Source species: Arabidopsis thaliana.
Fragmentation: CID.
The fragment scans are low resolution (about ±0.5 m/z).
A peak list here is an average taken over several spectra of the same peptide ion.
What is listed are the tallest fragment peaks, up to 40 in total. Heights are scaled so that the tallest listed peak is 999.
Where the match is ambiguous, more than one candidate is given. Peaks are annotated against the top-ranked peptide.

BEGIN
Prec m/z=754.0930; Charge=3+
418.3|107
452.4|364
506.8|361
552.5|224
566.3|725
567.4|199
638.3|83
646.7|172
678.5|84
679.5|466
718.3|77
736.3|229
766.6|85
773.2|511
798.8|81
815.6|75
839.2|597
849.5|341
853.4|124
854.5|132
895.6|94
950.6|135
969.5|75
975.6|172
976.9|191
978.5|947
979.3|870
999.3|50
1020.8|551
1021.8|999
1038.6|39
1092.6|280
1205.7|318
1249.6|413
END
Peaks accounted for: 566.3 is y2+ | 766.6 is y4+ | 853.4 is y5+ | 452.4 is b1+ | 736.3 is b4+ | 849.5 is b5+ | 1092.6 is b8+ | 1205.7 is b9+ | 646.7 is b10++ | 950.6 is y6-H2O+ | 1038.6 is y7-NH3+ | 718.3 is b4-H2O+ | 975.6 is b7-H2O+ | 839.2 is b14-H2O++ | 679.5 is y3+ or b3+ | 567.4 is y2+ isotope
Top hit: (+304.21)-FVQGLGSVLSDSSLDK(+304.21) (very strong, 99%)
Chemical formula: C86[13C]14H166N24[15N]2O32 | Matched intensity: 43% | Bond coverage: 9 of 15 | Taxon: Arabidopsis thaliana